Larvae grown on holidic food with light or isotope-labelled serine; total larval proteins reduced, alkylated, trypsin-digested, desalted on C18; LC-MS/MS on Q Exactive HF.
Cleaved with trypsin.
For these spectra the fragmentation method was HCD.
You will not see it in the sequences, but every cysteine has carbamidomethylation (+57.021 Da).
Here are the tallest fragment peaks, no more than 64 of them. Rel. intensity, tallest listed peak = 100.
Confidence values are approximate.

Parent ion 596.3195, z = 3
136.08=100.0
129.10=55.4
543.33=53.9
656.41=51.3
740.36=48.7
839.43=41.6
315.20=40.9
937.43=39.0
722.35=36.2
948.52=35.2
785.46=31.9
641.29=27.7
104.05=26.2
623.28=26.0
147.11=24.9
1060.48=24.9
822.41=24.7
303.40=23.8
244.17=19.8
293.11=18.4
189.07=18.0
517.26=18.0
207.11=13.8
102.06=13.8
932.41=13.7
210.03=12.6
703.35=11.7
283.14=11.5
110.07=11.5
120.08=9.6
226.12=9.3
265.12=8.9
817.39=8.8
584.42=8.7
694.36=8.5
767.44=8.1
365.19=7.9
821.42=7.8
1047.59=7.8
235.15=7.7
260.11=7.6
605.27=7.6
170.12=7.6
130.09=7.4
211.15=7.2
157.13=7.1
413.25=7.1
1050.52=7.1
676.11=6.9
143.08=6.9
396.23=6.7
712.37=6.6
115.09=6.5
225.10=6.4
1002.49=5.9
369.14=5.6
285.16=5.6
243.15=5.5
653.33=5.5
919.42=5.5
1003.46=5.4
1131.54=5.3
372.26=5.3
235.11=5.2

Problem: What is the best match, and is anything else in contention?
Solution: {"VSHDTTVVYELGNKPK": "secure, 99%"}

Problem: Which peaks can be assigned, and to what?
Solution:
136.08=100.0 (Y immonium)
129.10=55.4 (y1-H2O)
543.33=53.9 (y5)
656.41=51.3 (y6)
740.36=48.7 (b7)
839.43=41.6 (b8)
315.20=40.9 (?)
937.43=39.0 (?)
722.35=36.2 (b7-H2O)
948.52=35.2 (y8)
785.46=31.9 (y7)
641.29=27.7 (b6)
104.05=26.2 (?)
623.28=26.0 (b6-H2O)
147.11=24.9 (y1)
1060.48=24.9 (?)
822.41=24.7 (?)
303.40=23.8 (?)
244.17=19.8 (y2)
293.11=18.4 (internal YE)
189.07=18.0 (?)
517.26=18.0 (?)
207.11=13.8 (?)
102.06=13.8 (E immonium)
932.41=13.7 (?)
210.03=12.6 (?)
703.35=11.7 (?)
283.14=11.5 (?)
110.07=11.5 (H immonium)
120.08=9.6 (?)
226.12=9.3 (?)
265.12=8.9 (internal YE-CO)
817.39=8.8 (?)
584.42=8.7 (?)
694.36=8.5 (?)
767.44=8.1 (y7-H2O)
365.19=7.9 (?)
821.42=7.8 (b8-H2O)
1047.59=7.8 (y9)
235.15=7.7 (y4-NH3^2)
260.11=7.6 (?)
605.27=7.6 (?)
170.12=7.6 (?)
130.09=7.4 (y1-NH3)
211.15=7.2 (?)
157.13=7.1 (?)
413.25=7.1 (internal LGNK)
1050.52=7.1 (?)
676.11=6.9 (?)
143.08=6.9 (?)
396.23=6.7 (?)
712.37=6.6 (a7)
115.09=6.5 (?)
225.10=6.4 (internal SH)
1002.49=5.9 (b9)
369.14=5.6 (?)
285.16=5.6 (internal LGN)
243.15=5.5 (internal NK)
653.33=5.5 (?)
919.42=5.5 (?)
1003.46=5.4 (?)
1131.54=5.3 (b10)
372.26=5.3 (y3)
235.11=5.2 (?)
Likely co-fragmented peptide: MGADNWSDPAK [z=2] - b2 189.07, b3 260.11, y3 315.20, y5 517.26, y6 703.35, y7 817.39, y8 932.41, y9 1003.46, y10 1060.48